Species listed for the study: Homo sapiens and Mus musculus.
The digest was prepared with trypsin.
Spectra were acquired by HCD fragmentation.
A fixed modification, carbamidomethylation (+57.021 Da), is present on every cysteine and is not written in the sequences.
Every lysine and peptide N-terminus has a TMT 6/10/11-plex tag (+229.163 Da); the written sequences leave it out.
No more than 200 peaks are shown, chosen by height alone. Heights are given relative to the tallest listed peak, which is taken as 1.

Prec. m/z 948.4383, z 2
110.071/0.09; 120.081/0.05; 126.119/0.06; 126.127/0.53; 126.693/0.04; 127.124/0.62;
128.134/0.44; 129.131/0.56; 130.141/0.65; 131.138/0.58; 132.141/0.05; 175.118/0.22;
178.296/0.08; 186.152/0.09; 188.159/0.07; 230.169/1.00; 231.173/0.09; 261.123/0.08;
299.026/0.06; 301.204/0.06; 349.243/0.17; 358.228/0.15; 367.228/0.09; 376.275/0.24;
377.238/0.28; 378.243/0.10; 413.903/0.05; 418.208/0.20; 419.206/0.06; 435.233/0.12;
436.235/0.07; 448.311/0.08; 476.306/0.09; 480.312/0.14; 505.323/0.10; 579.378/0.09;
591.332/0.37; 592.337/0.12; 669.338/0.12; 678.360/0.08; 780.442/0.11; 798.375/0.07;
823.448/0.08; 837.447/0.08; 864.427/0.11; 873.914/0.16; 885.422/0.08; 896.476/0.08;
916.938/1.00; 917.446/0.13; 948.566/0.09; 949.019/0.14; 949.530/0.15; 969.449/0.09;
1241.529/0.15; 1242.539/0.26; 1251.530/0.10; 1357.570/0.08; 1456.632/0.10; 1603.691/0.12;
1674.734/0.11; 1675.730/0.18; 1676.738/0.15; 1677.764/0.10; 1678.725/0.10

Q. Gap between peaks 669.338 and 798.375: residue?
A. Subtraction gives 129.037, which matches the residue mass of glutamate (E) (129.043).

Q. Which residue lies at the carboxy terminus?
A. R (arginine).

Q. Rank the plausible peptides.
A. FVDSGEM[+15.9949]SESFPYR
Reliability: high, 99%

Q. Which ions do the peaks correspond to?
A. y1 (175.118), y3 (435.233), y5 (669.338), y6 (798.375), b1 (377.238), b2 (476.306), b3 (591.332), b4 (678.360), b6 (864.427), y3-NH3 (418.208), a1 (349.243), a2 (448.311), imm F (120.081), whole tag (230.169), tag reporter (126.119), tag reporter (126.127), tag reporter (127.124), tag reporter (128.134), tag reporter (129.131), tag reporter (130.141), tag reporter (131.138), tag reporter iso1 (132.141), whole tag iso1 (231.173), b1 iso1 (378.243), y3 iso1 (436.235), b3 iso1 (592.337)

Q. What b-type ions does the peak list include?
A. b1, b2, b3, b4 and b6.